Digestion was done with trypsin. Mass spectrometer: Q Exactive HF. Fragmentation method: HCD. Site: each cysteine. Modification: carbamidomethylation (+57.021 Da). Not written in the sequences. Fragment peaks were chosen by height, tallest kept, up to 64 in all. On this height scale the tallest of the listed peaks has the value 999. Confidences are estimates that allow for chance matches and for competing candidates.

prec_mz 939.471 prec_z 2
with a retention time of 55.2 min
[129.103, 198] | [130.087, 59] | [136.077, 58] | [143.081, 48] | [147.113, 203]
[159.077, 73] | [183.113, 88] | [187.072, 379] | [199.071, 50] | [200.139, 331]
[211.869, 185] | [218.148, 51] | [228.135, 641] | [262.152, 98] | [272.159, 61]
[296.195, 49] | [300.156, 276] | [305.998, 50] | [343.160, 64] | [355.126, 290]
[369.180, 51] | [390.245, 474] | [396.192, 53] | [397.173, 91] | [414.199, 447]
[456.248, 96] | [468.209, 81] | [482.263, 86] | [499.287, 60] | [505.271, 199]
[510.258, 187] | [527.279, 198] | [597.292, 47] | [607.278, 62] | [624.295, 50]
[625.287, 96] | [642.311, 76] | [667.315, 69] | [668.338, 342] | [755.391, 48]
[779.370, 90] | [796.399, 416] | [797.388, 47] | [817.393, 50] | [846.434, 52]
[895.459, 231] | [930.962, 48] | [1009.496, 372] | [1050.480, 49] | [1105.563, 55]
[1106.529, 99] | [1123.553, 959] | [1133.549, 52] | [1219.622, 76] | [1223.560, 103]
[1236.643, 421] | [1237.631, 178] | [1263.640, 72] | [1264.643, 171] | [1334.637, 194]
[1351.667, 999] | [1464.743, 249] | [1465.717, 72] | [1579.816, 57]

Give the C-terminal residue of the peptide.
Lysine, symbol K.

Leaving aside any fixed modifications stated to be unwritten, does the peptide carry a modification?
No reportable modification.

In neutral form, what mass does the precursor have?
It comes to 1876.927 Da, via (m/z − 1.00728) × 2.

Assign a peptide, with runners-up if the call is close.
GELNIDINNVQYDSRK
Estimated probability: 0.99

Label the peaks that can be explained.
129.103 (y1-H2O); 130.087 (y1-NH3); 136.077 (imm Y); 147.113 (y1); 159.077 (a2); 187.072 (b2); 200.139 (LN-CO internal); 228.135 (LN internal); 272.159 (a3); 300.156 (b3); 343.160 (NID internal); 390.245 (y3); 396.192 (b4-H2O); 397.173 (b4-NH3); 414.199 (b4); 456.248 (LNID internal); 499.287 (a5); 505.271 (y4); 510.258 (b5-NH3); 527.279 (b5); 624.295 (b6-H2O); 625.287 (b6-NH3); 642.311 (b6); 668.338 (y5); 755.391 (b7); 779.370 (y6-NH3); 796.399 (y6); 846.434 (y14^2+); 895.459 (y7); 930.962 (precursor-NH3^2+); 1009.496 (y8); 1106.529 (y9-NH3); 1123.553 (y9); 1219.622 (y10-NH3); 1236.643 (y10); 1334.637 (y11-NH3); 1351.667 (y11); 1464.743 (y12)

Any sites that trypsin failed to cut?
It contains 1, located after R15.